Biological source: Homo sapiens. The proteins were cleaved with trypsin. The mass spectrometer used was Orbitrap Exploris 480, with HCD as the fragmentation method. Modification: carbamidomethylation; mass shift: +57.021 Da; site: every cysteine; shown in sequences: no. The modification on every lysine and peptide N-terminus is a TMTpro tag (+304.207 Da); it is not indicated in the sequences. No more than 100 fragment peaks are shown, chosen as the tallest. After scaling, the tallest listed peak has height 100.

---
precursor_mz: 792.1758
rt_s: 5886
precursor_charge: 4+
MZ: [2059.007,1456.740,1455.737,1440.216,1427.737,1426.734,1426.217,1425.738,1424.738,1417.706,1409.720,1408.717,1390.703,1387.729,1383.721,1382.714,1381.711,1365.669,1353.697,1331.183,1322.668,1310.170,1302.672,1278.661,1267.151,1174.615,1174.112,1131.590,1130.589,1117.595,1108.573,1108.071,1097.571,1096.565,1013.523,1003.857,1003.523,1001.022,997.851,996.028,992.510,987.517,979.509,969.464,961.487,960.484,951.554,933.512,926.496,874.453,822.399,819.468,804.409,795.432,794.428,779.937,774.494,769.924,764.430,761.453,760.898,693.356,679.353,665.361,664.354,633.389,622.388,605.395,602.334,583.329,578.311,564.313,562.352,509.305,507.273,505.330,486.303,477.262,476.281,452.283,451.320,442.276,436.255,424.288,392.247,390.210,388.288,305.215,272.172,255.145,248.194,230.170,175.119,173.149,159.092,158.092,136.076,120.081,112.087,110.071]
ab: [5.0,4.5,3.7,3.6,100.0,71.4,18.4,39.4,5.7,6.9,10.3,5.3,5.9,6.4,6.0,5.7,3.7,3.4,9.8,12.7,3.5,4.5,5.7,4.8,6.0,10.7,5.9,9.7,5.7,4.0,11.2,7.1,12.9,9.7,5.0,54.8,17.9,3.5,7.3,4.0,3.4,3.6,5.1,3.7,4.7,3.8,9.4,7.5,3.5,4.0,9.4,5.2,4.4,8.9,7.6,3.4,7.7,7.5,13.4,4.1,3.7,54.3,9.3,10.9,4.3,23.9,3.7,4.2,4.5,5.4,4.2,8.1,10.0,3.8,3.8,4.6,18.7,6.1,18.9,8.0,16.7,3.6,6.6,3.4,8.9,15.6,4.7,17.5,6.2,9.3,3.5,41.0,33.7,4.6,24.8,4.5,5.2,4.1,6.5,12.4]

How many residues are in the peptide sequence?
22 residues in total.

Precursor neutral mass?
Subtract 1.00728 from the m/z and multiply the result by 4: 3164.674 Da.

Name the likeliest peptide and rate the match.
1) SLGAWNLENLRSPEEVDKESQR - high, 99%

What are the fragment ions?
y1 175.12, immonium W 159.09, b4 633.39, y5++ 476.28, cleaved tag 305.22, y3 390.21, y20++ 1331.18, y16-NH3++ 1108.57, y17++ isotope 1174.62, b3 562.35, y5 951.55, b1 392.25, b6 933.51, b17++ 1108.07, immonium R-NH3 112.09, y21++ 1387.73, y18++ 1267.15, y17++ 1174.11, y19++ 1302.67, y7++ 583.33, b5 819.47, b2 505.33, y1-NH3 158.09, y11++ 804.41, y14+++ 664.35, a4 605.40, y14++ 996.03, y10++ 760.90, y14-NH3++ 987.52, y20-NH3++ 1322.67, b15++ 1001.02, b11++ 779.94, b15-NH3++ 992.51